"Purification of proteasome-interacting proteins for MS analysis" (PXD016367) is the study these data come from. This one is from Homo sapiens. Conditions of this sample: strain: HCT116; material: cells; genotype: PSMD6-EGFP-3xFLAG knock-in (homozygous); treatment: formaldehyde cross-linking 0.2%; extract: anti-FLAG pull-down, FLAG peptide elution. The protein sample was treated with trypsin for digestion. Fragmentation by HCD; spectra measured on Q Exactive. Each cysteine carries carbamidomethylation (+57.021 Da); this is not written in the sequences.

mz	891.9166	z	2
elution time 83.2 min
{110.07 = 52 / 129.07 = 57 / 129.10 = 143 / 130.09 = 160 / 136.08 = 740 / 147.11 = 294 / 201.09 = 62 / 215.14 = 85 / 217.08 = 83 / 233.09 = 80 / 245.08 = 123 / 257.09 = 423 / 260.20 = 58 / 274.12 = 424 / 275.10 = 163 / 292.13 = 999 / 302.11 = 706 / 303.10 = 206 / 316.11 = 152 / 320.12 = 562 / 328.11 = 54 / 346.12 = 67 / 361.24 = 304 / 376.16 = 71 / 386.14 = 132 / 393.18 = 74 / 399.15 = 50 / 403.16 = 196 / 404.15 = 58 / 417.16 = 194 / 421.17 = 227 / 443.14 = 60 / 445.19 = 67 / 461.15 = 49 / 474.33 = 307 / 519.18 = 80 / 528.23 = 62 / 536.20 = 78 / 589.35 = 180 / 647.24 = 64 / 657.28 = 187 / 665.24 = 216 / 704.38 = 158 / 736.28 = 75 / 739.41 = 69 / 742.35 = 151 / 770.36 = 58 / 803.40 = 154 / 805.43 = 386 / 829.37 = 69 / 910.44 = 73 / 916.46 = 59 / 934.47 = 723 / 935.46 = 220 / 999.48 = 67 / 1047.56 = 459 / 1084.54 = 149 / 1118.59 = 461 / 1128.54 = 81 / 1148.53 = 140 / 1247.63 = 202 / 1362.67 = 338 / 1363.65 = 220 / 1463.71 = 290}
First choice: [Acetyl]-NYTDEAIETDDLTIK
Certainty: low, 55%
Assigned peaks:
292.13 → a2
136.08 → immonium Y
934.47 → y8
302.11 → b2-H2O
320.12 → b2
1118.59 → y10
1047.56 → y9
805.43 → y7
1362.67 → y12
474.33 → y4
361.24 → y3
147.11 → y1
1463.71 → y13
421.17 → b3
665.24 → b5
303.10 → b2-NH3
1247.63 → y11
403.16 → b3-H2O
417.16 → int(TDEA)
589.35 → y5
130.09 → y1-NH3
704.38 → y6
316.11 → int(DEA)
129.10 → y1-H2O
245.08 → int(DE)
215.14 → int(LT)
217.08 → int(TD)
519.18 → b4-NH3
536.20 → b4
736.28 → b6
393.18 → a3
346.12 → int(TDE)
445.19 → int(TDDL)
647.24 → b5-H2O
201.09 → int(EA)
916.46 → y8-H2O
404.15 → b3-NH3
260.20 → y2
129.07 → a1
328.11 → int(TDE-H2O)
461.15 → int(ETDD)